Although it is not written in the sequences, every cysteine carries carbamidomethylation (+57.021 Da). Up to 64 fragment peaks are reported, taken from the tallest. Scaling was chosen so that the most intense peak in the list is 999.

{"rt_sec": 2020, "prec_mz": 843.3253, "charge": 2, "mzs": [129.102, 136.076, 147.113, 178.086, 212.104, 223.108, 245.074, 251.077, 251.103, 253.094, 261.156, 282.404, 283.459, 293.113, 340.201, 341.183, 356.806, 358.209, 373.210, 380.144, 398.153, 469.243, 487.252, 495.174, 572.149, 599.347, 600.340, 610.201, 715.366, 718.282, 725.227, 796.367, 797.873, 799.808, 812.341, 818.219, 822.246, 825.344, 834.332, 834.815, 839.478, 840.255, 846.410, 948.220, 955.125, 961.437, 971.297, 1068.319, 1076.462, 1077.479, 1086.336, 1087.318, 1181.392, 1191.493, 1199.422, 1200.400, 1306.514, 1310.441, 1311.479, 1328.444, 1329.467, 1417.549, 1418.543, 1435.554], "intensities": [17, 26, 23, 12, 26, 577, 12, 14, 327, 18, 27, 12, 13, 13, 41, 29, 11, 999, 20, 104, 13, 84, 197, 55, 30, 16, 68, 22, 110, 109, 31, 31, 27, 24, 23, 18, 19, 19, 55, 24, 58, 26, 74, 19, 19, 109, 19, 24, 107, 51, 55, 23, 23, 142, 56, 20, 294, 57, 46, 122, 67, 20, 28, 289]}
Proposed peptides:
- SYEDDDDMDLQ[+0.9840]PNK (very strong, 99%)
PTMs: deamidation on Q11 | Theoretical neutral mass: 1684.6410 Da | Intensity explained: 88% | Bond coverage: 13 of 13 | Protein match: Mini-chromosome maintenance complex-binding protein (MCMBP, Q9BTE3) | Residues: 167-180 | Organism: Homo sapiens | Observed mass: 1684.636 Da
What each peak is: y1-H2O 129.102, immonium Y 136.076, y1 147.113, internal PN 212.104, a2 223.108, b2 251.103, y2 261.156, internal YE 293.113, y3-H2O 340.201, y3-NH3 341.183, y3 358.209, b3 380.144, y4-H2O 469.243, y4 487.252, b4 495.174, y5 600.340, b5 610.201, y6 715.366, y12^2+ 718.282, b6 725.227, y13^2+ 799.808, b7-H2O 822.246, p-H2O^2+ 834.332, p-NH3^2+ 834.815, b7 840.255, y7 846.410, y8 961.437, b8 971.297, b9-H2O 1068.319, y9 1076.462, b9 1086.336, b10-H2O 1181.392, y10 1191.493, b10 1199.422, y11 1306.514, b11-H2O 1310.441, b11 1328.444, y12-H2O 1417.549, y12-NH3 1418.543, y12 1435.554

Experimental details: organism=Homo sapiens. Digestion protease: trypsin. Spectra were acquired by HCD fragmentation.